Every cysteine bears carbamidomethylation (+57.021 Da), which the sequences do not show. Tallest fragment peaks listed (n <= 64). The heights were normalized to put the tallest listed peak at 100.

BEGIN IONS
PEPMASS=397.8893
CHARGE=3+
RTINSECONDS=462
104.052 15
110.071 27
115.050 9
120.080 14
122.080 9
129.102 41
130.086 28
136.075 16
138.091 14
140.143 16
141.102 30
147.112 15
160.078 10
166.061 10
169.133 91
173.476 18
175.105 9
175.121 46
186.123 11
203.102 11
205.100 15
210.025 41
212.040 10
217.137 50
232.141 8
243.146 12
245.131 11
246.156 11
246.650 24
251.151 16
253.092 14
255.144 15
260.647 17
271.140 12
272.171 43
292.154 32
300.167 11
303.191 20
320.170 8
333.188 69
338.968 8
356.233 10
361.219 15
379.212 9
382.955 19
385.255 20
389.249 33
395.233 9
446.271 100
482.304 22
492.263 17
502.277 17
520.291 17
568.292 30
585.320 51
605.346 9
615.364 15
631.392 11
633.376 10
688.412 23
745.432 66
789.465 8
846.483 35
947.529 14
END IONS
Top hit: LMTTGK[+114.0429]ISAR
Assignment confidence: near certain
Modifications: a diglycine remnant of ubiquitin on K6 | Molecular formula: C49H90N16O16S | Monoisotopic mass: 1190.6441 Da | Precursor mass error: +1.6 ppm | Matched intensity: 30% | Backbone bonds with an ion: 8 of 9 | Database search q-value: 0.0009 | Species: Mus musculus | Precursor neutral mass: 1190.646 Da
Peaks accounted for: 104.052 immonium M | 175.121 y1 | 217.137 a2 | 245.131 b2 | 246.156 y2 | 333.188 y3 | 446.271 y4 | 688.412 y5 | 745.432 y6 | 846.483 y7 | 947.529 y8

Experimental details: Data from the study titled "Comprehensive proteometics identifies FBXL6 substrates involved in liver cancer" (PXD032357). The sample was taken from Mus musculus. Proteins were subjected to digestion with trypsin. The spectra come from Orbitrap Fusion, and fragmentation was by HCD.